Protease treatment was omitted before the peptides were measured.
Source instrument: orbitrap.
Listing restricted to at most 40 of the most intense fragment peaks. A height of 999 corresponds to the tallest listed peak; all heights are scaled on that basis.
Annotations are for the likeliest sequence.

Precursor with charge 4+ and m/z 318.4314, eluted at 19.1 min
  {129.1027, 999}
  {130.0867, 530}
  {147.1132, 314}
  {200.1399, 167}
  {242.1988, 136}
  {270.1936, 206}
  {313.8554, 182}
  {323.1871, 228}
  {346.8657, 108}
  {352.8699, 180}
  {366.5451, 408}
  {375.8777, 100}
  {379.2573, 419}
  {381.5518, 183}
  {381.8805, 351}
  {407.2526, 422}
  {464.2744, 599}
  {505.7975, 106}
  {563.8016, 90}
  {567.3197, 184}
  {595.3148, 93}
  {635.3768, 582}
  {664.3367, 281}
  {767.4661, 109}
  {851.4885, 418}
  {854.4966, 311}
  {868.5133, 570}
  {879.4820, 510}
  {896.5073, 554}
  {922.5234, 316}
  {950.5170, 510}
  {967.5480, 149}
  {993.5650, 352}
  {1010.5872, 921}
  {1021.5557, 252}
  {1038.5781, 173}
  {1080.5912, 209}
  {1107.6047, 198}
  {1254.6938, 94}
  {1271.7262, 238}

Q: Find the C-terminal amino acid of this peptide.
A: K, lysine.

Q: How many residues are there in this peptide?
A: 11 residues.

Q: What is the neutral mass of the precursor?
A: Applying (m/z − 1.00728) × 4 yields 1269.696 Da.

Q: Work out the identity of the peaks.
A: 147.1132 = y1 +K, 270.1936 = b2 +RL, 407.2526 = b3 +H, 464.2744 = b4 +G, 595.3148 = b5 +M, 129.1027 = y1-H2O, 130.0867 = y1-NH3, 664.3367 = b6-H2O, 242.1988 = a2, 379.2573 = a3, 567.3197 = a5

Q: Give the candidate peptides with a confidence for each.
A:
  RLHGMSSKNIK	secure, 99%